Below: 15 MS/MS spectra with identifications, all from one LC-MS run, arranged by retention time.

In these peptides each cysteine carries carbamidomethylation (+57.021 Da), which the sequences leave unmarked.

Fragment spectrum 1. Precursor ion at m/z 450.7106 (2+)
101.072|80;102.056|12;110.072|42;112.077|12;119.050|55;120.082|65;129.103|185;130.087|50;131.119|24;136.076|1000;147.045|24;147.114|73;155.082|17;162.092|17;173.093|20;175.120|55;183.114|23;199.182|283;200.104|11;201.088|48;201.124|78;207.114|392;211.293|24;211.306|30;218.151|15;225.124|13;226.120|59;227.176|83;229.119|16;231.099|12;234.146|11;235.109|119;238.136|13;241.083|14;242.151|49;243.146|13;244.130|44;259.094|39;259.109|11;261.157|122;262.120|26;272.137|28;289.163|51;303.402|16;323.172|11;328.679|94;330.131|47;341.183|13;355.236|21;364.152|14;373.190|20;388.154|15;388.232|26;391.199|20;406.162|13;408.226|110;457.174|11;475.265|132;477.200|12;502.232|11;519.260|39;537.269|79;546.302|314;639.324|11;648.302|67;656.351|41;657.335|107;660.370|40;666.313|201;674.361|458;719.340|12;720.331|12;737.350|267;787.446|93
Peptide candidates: {"YAEEFNK": "secure, 99%"}
Calculated mass: 899.4025 Da; Matched intensity: 55%; Residues whose order the peaks leave open: none
What each peak is:
imm. E	102.056
imm. F	120.082
y1-H2O	129.103
y1-NH3	130.087
imm. Y	136.076
y1	147.114
internal-AE-CO	173.093
internal-AE	201.088
a2	207.114
internal-EE-CO	231.099
b2	235.109
internal-EE-H2O	241.083
y2-H2O	243.146
y2-NH3	244.130
internal-EE	259.094
y2	261.157
internal-FN	262.120
internal-AEE	330.131
b3	364.152
internal-EEF-H2O	388.154
y3-NH3	391.199
internal-EEF	406.162
y3	408.226
internal-AEEF	477.200
y4-H2O	519.260
y4	537.269
y5-H2O	648.302
y5	666.313
y6-H2O	719.340
y6-NH3	720.331
y6	737.350
Probably mixed in: ILQASVNR [z=2] - y1 175.120, b2 227.176, y2 289.163, b3 355.236, y3 388.232, y4 475.265, y5 546.302, y6 674.361, y7 787.446

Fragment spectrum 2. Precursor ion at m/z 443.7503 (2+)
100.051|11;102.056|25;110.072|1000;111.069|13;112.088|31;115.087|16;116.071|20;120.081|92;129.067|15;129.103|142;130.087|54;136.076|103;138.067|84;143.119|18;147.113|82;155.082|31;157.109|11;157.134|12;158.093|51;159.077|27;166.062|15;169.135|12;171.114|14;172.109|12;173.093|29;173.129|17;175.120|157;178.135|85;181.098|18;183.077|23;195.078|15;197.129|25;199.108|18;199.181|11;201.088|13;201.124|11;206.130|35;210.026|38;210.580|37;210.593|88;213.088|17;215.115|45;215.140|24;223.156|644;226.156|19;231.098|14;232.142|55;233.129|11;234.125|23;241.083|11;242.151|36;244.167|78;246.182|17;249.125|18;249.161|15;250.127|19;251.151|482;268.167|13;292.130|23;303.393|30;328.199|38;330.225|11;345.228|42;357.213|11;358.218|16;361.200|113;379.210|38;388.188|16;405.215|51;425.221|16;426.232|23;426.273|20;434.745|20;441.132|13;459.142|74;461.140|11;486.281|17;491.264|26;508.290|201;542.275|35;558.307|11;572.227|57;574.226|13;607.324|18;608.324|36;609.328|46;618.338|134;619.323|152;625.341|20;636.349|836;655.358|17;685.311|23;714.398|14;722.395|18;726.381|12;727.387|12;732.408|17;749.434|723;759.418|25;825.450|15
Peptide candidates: {"HLQYLGR": "secure, 99%"}
Calculated mass: 885.4821 Da; Matched intensity: 70%; Residues whose order the peaks leave open: none
What each peak is:
imm. H	110.072
imm. R-NH3	112.088
imm. Y	136.076
internal-LG-CO	143.119
y1-H2O	157.109
y1-NH3	158.093
internal-LG	171.114
y1	175.120
y2-NH3	215.115
a2	223.156
y2	232.142
internal-LQ	242.151
b2	251.151
internal-QY	292.130
y3-NH3	328.199
y3	345.228
b3-H2O	361.200
b3	379.210
internal-LQY	405.215
precursor-H2O++	434.745
y4-NH3	491.264
y4	508.290
b4	542.275
y5-NH3	619.323
y5	636.349
b5	655.358
y6-NH3	732.408
y6	749.434

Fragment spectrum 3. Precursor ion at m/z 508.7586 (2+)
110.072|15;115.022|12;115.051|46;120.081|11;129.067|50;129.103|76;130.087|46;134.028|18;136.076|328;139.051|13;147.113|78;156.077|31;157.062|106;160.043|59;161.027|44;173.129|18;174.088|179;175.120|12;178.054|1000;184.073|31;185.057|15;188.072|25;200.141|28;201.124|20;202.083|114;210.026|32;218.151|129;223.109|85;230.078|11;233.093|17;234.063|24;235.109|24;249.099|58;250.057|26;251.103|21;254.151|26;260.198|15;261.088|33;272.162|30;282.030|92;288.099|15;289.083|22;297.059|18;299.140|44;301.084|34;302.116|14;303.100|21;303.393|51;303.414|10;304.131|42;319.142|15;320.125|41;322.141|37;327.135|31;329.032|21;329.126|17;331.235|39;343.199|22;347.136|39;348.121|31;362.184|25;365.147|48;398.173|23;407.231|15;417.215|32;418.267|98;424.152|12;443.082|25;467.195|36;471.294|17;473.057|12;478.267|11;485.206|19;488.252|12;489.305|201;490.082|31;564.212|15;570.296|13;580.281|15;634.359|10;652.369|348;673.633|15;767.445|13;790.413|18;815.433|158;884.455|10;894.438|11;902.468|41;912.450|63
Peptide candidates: {"NSYYASIAK": "secure, 99%"}
Calculated mass: 1015.4975 Da; Matched intensity: 51%; Residues whose order the peaks leave open: none
What each peak is:
y1-H2O	129.103
y1-NH3	130.087
imm. Y	136.076
y1	147.113
a2	174.088
b2-H2O	184.073
b2-NH3	185.057
y2-H2O	200.141
y2-NH3	201.124
b2	202.083
y2	218.151
internal-SY-CO	223.109
internal-SY-H2O	233.093
internal-YA	235.109
internal-SY	251.103
internal-ASI-H2O	254.151
internal-ASI	272.162
internal-YY-CO	299.140
internal-YAS-H2O	304.131
internal-YAS	322.141
internal-YY	327.135
y3	331.235
internal-ASIA	343.199
b3-H2O	347.136
b3-NH3	348.121
b3	365.147
internal-YYA	398.173
y4	418.267
y5-H2O	471.294
internal-SYYA	485.206
y5	489.305
y6-H2O	634.359
y6	652.369
y7	815.433
y8-H2O	884.455
y8	902.468

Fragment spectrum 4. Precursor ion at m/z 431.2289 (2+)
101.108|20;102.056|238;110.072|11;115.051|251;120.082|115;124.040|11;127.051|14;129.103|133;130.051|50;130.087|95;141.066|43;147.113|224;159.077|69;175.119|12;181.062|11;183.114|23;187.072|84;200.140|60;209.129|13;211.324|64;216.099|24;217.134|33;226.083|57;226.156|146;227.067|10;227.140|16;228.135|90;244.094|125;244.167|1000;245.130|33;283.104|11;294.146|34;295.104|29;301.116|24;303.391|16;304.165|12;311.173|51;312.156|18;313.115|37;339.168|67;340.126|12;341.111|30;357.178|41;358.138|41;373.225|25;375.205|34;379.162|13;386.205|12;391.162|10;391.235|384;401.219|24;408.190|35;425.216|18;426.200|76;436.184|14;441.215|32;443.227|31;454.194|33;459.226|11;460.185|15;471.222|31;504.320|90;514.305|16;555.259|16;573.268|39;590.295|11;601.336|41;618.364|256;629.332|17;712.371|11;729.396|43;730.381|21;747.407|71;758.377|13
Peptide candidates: {"GGENIFPK": "secure, 99%"}
Calculated mass: 860.4392 Da; Matched intensity: 83%; Residues whose order the peaks leave open: none
What each peak is:
imm. K	101.108
imm. E	102.056
b2	115.051
imm. F	120.082
y1-H2O	129.103
y1-NH3	130.087
y1	147.113
internal-GE-CO	159.077
internal-GE	187.072
internal-NI-CO	200.140
a3	216.099
internal-FP-CO	217.134
b3-H2O	226.083
y2-H2O	226.156
y2-NH3	227.140
internal-NI	228.135
b3	244.094
y2	244.167
internal-FP	245.130
internal-GEN-H2O	283.104
internal-GEN	301.116
internal-ENI-H2O	339.168
b4-H2O	340.126
b4-NH3	341.111
internal-ENI	357.178
b4	358.138
y3-H2O	373.225
internal-NIF	375.205
y3	391.235
a5	443.227
b5-NH3	454.194
b5	471.222
y4	504.320
y5-NH3	601.336
y5	618.364
y6-H2O	729.396
y6-NH3	730.381
y6	747.407

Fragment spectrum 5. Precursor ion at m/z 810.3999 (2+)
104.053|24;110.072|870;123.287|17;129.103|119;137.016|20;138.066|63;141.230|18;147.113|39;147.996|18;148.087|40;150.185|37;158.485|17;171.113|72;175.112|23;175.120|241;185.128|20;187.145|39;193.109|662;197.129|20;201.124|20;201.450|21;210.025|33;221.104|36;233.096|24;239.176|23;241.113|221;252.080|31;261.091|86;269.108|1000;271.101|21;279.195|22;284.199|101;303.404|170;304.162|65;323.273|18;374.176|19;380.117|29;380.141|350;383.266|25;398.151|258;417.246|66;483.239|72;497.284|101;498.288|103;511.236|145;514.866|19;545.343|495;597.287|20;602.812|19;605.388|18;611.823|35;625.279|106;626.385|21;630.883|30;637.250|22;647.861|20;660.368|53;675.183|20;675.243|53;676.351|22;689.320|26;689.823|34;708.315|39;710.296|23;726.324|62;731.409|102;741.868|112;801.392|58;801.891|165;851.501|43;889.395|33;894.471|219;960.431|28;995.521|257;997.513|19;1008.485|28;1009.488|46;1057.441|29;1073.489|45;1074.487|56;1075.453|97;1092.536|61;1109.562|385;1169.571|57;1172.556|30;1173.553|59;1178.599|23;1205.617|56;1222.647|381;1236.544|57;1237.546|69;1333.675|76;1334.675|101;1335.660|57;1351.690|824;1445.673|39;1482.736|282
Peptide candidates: {"HMELNTYADKIER": "secure, 99%"}
Calculated mass: 1618.7773 Da; Matched intensity: 72%; Residues whose order the peaks leave open: none
What each peak is:
imm. M	104.053
imm. H	110.072
y1	175.120
internal-ME-CO	233.096
a2	241.113
internal-ME	261.091
b2	269.108
y2	304.162
internal-MEL	374.176
b3-H2O	380.141
b3	398.151
y3	417.246
a4	483.239
b4	511.236
y4	545.343
a5	597.287
y10++	611.823
b5	625.279
y5	660.368
y11++	676.351
b6-H2O	708.315
b6	726.324
y6	731.409
y12++	741.868
precursor-H2O++	801.392
precursor-NH3++	801.891
b7	889.395
y7	894.471
b8	960.431
y8	995.521
b9-H2O	1057.441
b9	1075.453
y9-NH3	1092.536
y9	1109.562
y10-NH3	1205.617
y10	1222.647
y11-H2O	1333.675
y11-NH3	1334.675
y11	1351.690
b12	1445.673
y12	1482.736

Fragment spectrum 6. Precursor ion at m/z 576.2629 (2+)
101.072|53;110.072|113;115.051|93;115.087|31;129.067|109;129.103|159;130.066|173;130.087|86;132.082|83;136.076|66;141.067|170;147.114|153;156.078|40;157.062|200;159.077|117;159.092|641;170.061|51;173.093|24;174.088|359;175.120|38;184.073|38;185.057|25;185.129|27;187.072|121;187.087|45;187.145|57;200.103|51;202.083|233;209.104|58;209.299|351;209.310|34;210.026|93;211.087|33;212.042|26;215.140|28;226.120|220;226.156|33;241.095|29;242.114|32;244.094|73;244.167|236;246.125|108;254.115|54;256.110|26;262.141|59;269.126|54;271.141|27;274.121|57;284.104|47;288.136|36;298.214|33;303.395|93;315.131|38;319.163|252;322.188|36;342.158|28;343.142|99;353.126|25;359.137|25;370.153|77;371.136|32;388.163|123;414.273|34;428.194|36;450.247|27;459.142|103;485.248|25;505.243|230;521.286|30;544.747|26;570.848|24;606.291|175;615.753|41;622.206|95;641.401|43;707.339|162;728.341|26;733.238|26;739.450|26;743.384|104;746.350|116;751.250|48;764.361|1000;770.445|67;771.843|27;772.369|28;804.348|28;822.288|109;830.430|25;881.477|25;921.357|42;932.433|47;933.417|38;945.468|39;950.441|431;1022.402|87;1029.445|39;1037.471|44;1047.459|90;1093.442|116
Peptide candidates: {"NSWGTTWGDK": "secure, 99%"}
Calculated mass: 1150.5043 Da; Matched intensity: 52%; Residues whose order the peaks leave open: none
What each peak is:
y1-H2O	129.103
y1-NH3	130.087
internal-GT-H2O	141.067
y1	147.114
internal-GT	159.077
imm. W	159.092
a2	174.088
b2-H2O	184.073
b2-NH3	185.057
b2	202.083
internal-SW-CO	246.125
internal-SW-H2O	256.110
y2	262.141
internal-SW	274.121
internal-TW	288.136
y3	319.163
internal-WGD	359.137
b3-H2O	370.153
b3-NH3	371.136
b3	388.163
y4	505.243
y5	606.291
y6	707.339
y7-H2O	746.350
y7	764.361
y8-H2O	932.433
y8-NH3	933.417
y8	950.441
y9	1037.471

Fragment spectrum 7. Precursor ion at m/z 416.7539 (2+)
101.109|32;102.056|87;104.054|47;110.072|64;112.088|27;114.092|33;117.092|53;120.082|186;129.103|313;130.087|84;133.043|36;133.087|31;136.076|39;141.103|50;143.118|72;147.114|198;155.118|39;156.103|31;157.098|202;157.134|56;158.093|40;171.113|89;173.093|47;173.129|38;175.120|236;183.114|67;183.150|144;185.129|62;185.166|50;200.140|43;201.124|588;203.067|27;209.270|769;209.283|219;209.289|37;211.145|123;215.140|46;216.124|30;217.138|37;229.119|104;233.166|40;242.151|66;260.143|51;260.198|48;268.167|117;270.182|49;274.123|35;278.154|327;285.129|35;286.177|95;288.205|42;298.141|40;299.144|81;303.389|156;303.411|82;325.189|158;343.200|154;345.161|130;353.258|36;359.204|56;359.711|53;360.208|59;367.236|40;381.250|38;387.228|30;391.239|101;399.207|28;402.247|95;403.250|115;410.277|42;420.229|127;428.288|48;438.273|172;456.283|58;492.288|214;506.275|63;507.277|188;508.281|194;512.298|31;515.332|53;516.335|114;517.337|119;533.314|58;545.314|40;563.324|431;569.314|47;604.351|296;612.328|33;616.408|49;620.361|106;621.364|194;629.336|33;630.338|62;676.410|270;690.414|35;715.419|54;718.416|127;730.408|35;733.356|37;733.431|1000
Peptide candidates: {"VGLATIMK": "secure, 99%"}
Calculated mass: 831.4888 Da; Matched intensity: 34%; Residues whose order the peaks leave open: none
What each peak is:
imm. K	101.109
imm. M	104.054
a2	129.103
y1-NH3	130.087
y1	147.114
b2	157.098
internal-GLA	242.151
y2-H2O	260.143
internal-LAT-H2O	268.167
b3	270.182
y2	278.154
internal-LAT	286.177
internal-GLAT	343.200
y3	391.239
y4	492.288
y5-H2O	545.314
y5	563.324
y6	676.410
y7-H2O	715.419
y7	733.431

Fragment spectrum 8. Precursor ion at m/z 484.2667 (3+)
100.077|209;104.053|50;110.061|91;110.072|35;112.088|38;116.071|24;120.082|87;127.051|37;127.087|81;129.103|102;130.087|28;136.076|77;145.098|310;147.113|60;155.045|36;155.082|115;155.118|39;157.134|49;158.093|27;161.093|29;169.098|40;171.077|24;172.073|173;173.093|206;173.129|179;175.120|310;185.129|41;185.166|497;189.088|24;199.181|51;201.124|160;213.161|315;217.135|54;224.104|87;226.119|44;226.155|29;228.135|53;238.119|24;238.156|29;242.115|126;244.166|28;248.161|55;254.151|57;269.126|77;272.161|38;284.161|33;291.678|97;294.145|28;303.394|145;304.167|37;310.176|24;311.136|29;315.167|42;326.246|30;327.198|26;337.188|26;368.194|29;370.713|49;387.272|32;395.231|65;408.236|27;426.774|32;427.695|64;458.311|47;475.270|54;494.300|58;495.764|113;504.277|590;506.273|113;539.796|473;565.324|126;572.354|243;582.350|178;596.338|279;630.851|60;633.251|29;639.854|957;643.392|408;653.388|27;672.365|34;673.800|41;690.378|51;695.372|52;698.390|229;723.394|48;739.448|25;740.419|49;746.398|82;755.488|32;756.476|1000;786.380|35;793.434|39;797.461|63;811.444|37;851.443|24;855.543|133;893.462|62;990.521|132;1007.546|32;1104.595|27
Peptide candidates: {"ATSLAPFTRPSFR": "secure, 99%"}
Calculated mass: 1449.7728 Da; Matched intensity: 39%; Residues whose order the peaks leave open: P6-R9, P10-F12
What each peak is:
imm. R-NH3	112.088
imm. F	120.082
a2	145.098
b2-H2O	155.082
y1-NH3	158.093
b2	173.093
y1	175.120
b3-H2O	242.115
internal-SLA-H2O	254.151
internal-SLA	272.161
y8-NH3++	495.764
y8++	504.277
y4	506.273
y9++	539.796
y10++	596.338
y11-H2O++	630.851
y11++	639.854
y12++	690.378
y6-NH3	746.398
y7-NH3	893.462
y8-NH3	990.521
y8	1007.546
Probably mixed in: IVIANAVLR [z=2] - b2 213.161, b3 326.246, y3 387.272, y4 458.311, y5 572.354, y6 643.392, y7 756.476, y8 855.543

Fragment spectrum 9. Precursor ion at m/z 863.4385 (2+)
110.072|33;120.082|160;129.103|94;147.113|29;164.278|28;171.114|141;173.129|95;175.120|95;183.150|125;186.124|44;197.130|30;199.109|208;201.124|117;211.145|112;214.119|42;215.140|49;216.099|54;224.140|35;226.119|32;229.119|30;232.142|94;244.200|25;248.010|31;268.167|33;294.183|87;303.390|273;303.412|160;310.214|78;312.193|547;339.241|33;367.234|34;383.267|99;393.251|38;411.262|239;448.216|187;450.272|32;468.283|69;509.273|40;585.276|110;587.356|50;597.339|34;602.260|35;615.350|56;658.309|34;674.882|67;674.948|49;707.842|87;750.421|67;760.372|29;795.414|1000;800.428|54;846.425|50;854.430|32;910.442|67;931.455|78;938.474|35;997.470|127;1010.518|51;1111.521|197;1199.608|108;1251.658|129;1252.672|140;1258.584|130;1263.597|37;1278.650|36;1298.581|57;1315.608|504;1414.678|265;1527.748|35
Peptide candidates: {"TPIVGFNSDPLHSEGR": "secure, 99%"}
Calculated mass: 1724.8482 Da; Matched intensity: 71%; Residues whose order the peaks leave open: T1-P2, P10-L11, S13-E14
What each peak is:
imm. H	110.072
imm. F	120.082
a2	171.114
y1	175.120
internal-PI-CO	183.150
b2	199.109
internal-PI	211.145
y2	232.142
b3-H2O	294.183
internal-PIV	310.214
b3	312.193
internal-PIVG	367.234
a4	383.267
b4-H2O	393.251
b4	411.262
y4	448.216
b5-H2O	450.272
b5	468.283
y5	585.276
a6	587.356
b6-H2O	597.339
b6	615.350
y12++	658.309
y13++	707.842
y7	795.414
precursor-H2O++	854.430
y8	910.442
b9	931.455
y9	997.470
y10	1111.521
y11	1258.584
b12	1278.650
y12-NH3	1298.581
y12	1315.608
y13	1414.678
y14	1527.748

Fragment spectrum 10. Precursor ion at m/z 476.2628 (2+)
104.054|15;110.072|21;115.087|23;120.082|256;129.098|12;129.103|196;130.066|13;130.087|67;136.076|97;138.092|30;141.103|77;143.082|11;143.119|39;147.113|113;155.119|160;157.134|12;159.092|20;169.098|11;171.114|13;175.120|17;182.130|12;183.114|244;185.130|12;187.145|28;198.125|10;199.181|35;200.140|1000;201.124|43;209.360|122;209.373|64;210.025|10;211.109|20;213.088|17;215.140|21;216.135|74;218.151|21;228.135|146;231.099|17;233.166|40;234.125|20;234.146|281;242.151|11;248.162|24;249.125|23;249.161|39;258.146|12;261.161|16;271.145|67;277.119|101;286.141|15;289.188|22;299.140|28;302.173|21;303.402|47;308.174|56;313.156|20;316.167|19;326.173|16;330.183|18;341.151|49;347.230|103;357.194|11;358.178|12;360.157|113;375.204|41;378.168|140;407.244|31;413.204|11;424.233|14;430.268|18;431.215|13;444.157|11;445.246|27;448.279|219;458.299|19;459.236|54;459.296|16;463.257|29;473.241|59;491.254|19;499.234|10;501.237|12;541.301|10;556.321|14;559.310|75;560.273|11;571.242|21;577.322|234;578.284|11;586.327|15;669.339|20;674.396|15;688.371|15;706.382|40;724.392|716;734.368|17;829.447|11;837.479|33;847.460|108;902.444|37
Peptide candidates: {"NLFETISK": "secure, 99%"}
Calculated mass: 950.5073 Da; Matched intensity: 70%; Residues whose order the peaks leave open: none
What each peak is:
imm. F	120.082
y1-H2O	129.103
y1-NH3	130.087
y1	147.113
internal-IS-H2O	183.114
internal-TI-CO	187.145
a2	200.140
internal-IS	201.124
b2-NH3	211.109
internal-ET-H2O	213.088
internal-TI	215.140
y2-H2O	216.135
b2	228.135
internal-ET	231.099
internal-LF-CO	233.166
y2	234.146
internal-FE-CO	249.125
internal-LF	261.161
internal-FE	277.119
internal-TIS	302.173
y3	347.230
b3-H2O	357.194
b3-NH3	358.178
internal-FET-H2O	360.157
b3	375.204
internal-FET	378.168
y4-H2O	430.268
internal-ETIS	431.215
y4	448.279
internal-LFET	491.254
y5-H2O	559.310
y5	577.322
y6-H2O	706.382
y6	724.392
y7	837.479

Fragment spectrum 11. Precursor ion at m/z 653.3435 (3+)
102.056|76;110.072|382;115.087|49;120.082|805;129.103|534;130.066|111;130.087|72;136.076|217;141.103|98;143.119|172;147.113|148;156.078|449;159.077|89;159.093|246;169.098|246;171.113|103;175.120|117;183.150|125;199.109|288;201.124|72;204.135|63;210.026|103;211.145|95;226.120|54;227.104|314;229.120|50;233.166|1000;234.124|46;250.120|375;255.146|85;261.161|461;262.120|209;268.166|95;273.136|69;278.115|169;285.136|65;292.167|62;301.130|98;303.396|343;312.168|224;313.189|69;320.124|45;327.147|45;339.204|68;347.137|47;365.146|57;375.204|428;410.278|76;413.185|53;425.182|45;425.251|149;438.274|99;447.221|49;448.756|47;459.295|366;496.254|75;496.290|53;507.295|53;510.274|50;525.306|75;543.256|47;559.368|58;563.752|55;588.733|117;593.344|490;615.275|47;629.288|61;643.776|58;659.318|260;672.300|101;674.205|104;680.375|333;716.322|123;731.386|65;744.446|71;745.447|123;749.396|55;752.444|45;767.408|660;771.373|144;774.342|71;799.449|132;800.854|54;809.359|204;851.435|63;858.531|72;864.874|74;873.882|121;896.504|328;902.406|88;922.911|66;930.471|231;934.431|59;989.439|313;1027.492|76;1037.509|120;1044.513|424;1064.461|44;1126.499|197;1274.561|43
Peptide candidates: {"HYLEEVYKPPAQLWGK": "probable, 90%"}
Calculated mass: 1957.0098 Da; Matched intensity: 20%; Residues whose order the peaks leave open: H1-Y2, L3-E4, P10-W14
What each peak is:
imm. E	102.056
imm. H	110.072
y1-H2O	129.103
y1-NH3	130.087
imm. Y	136.076
y1	147.113
imm. W	159.093
y2	204.135
a2	273.136
b2	301.130
y8++	448.756
b4	543.256
b5	672.300
b6	771.373
y7	799.449
y8	896.504
b7	934.431
b8-H2O	1044.513
Probably mixed in: IPEWSAFHSQDYGYTR [z=3] - y1 175.120, b2 211.145, y4 496.254, y5 659.318, y6 774.342, y7 902.406, y8 989.439, y9 1126.499

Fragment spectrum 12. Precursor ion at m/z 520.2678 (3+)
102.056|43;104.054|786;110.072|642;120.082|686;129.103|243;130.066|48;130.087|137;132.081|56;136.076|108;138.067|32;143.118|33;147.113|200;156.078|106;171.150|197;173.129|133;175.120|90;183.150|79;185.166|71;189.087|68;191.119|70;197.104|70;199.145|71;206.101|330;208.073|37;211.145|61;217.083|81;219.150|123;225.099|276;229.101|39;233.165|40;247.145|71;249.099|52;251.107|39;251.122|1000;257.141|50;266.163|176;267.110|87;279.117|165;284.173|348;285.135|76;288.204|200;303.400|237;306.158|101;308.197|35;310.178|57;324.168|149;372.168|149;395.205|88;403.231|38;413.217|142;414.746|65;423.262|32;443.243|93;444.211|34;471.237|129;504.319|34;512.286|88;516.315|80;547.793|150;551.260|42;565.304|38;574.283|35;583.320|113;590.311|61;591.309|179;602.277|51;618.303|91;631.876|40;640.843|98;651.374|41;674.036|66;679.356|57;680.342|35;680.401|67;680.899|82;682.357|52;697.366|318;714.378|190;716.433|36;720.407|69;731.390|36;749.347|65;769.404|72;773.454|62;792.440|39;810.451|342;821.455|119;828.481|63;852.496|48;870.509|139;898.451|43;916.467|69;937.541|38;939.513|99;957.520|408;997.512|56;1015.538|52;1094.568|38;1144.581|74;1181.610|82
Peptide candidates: {"MFVSHFINAVEHK": "secure, 99%"}
Calculated mass: 1557.7762 Da; Matched intensity: 66%; Residues whose order the peaks leave open: none
What each peak is:
imm. E	102.056
imm. M	104.054
imm. H	110.072
imm. F	120.082
y1-H2O	129.103
y1-NH3	130.087
y1	147.113
internal-SH-CO	197.104
internal-FV-CO	219.150
internal-SH	225.099
internal-FV	247.145
internal-EH-H2O	249.099
a2	251.122
internal-HF-CO	257.141
y2-H2O	266.163
internal-EH	267.110
b2	279.117
y2	284.173
internal-HF	285.135
internal-VSH-H2O	306.158
internal-VSH	324.168
internal-SHF	372.168
y3-H2O	395.205
y3	413.217
internal-FVSH	471.237
y4	512.286
y9++	547.793
a5	574.283
y5	583.320
y10++	591.309
b5	602.277
y11++	640.843
y6-H2O	679.356
y6-NH3	680.342
y6	697.366
y12++	714.378
b6	749.347
y7-H2O	792.440
y7	810.451
y8-H2O	939.513
y8	957.520
y10	1181.610

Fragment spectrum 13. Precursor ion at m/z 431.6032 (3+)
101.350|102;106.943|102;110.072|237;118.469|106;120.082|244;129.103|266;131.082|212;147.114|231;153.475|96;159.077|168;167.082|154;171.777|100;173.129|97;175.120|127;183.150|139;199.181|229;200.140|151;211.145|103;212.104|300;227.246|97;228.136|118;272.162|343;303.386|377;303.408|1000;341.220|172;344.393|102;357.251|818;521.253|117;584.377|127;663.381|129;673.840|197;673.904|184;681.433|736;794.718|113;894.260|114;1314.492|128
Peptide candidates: {"SALINLPNIPLK": "secure, 99%"}
Calculated mass: 1291.7864 Da; Matched intensity: 38%; Residues whose order the peaks leave open: S1-A2, I4-L6, N8-I9, P10-L11
What each peak is:
y1-H2O	129.103
a2	131.082
y1	147.114
b2	159.077
b3	272.162
y6++	341.220
y3	357.251
y5	584.377
y6	681.433

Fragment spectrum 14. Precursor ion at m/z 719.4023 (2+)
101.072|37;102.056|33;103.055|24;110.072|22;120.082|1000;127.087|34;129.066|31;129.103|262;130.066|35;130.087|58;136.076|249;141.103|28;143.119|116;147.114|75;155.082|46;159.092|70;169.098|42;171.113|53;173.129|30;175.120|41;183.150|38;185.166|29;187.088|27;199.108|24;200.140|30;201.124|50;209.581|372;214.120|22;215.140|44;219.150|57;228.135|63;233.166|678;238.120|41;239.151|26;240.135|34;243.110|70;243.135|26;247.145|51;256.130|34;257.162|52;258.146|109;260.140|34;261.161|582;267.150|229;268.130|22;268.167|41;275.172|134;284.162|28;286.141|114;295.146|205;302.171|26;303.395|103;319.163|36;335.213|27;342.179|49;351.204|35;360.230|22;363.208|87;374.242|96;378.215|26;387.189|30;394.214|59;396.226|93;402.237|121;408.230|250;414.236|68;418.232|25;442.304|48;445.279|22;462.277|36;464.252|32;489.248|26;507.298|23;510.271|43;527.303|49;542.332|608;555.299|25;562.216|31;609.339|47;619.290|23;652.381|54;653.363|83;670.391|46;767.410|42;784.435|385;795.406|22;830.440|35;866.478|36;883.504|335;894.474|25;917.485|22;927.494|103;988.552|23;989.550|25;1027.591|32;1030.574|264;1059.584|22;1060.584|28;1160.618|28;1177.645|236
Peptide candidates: {"FLFFVNQPAVQK": "secure, 99%"}
Calculated mass: 1436.7816 Da; Matched intensity: 71%; Residues whose order the peaks leave open: F1-L2
What each peak is:
imm. Q	101.072
imm. F	120.082
y1-H2O	129.103
y1-NH3	130.087
internal-PA-CO	141.103
internal-AV-CO	143.119
y1	147.114
internal-PA	169.098
internal-AV	171.113
internal-VQ-CO	200.140
internal-VN	214.120
internal-FV-CO	219.150
internal-VQ	228.135
a2	233.166
internal-NQ	243.110
internal-FV	247.145
y2-H2O	257.162
y2-NH3	258.146
b2	261.161
internal-FF-CO	267.150
internal-PAV	268.167
y2	275.172
internal-FF	295.146
internal-VNQ	342.179
y3	374.242
internal-FFV	394.214
internal-QPAV	396.226
b3	408.230
y4	445.279
internal-FVNQ	489.248
internal-LFFV	507.298
a4	527.303
y5	542.332
b4	555.299
y6-NH3	653.363
y6	670.391
y7-NH3	767.410
y7	784.435
y8-NH3	866.478
y8	883.504
y9	1030.574
y10-NH3	1160.618
y10	1177.645

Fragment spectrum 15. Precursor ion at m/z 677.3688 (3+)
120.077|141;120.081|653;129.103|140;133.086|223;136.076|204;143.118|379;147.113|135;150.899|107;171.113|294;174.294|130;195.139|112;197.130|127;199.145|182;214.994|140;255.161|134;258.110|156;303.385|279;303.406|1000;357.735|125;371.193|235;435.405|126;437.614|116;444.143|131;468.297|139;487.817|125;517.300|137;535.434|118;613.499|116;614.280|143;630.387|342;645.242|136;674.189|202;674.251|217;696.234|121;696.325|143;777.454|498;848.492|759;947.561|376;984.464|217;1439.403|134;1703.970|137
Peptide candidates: {"GLAEQDIEQVVAFIDAALK": "secure, 99%"}
Calculated mass: 2029.0732 Da; Matched intensity: 50%; Residues whose order the peaks leave open: G1-L2, A3-E4, Q5-D6, I7-Q9, D15-L18
What each peak is:
imm. F	120.081
y1-H2O	129.103
a2	143.118
y1	147.113
b2	171.113
internal-VV	199.145
internal-EQ	258.110
b4	371.193
y5	517.300
b6	614.280
y6	630.387
y7	777.454
y8	848.492
y9	947.561
b9	984.464

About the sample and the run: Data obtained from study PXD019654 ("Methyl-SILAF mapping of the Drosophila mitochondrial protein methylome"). The sample derives from Drosophila melanogaster. Digestion was done with trypsin. Fragmented using HCD.